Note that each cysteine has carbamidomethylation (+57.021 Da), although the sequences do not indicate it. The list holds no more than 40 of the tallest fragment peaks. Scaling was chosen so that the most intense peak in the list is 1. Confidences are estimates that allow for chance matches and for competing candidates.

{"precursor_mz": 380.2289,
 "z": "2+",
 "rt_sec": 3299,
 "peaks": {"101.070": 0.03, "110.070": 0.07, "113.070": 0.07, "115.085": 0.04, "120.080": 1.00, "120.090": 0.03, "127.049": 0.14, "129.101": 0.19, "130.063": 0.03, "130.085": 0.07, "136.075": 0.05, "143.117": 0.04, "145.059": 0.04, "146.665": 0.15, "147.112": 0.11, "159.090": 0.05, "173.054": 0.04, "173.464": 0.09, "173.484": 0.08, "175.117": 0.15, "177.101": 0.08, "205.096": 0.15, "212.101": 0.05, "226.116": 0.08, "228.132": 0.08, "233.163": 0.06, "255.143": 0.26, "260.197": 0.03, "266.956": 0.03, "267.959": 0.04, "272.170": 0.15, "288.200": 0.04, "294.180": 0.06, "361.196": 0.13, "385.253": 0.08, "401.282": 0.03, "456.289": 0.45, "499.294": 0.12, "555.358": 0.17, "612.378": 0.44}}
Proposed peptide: FGVALPR
Confidence: almost certain
Molecular formula: C36H58N10O8; Calculated monoisotopic mass: 758.4439 Da; Precursor mass error: -0.9 ppm; Matched intensity: 60%; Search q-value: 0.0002; Neutral mass: 758.443 Da; Order not shown by the fragments: none
Peak labels: 120.08 -> imm(F), 175.12 -> y1+, 177.10 -> a2+, 205.10 -> b2+, 228.13 -> int GVA, 255.14 -> y2-NH3+, 272.17 -> y2+, 385.25 -> y3+, 456.29 -> y4+, 555.36 -> y5+, 612.38 -> y6+

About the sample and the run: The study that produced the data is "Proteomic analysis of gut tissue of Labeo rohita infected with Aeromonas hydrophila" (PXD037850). The sample derives from Labeo rohita. Sample conditions: material: intestine tissue; treatment: vehicle (PBS injection); time: 48 hours post infection. The proteins had been digested by trypsin. Acquisition: HCD on Orbitrap Fusion.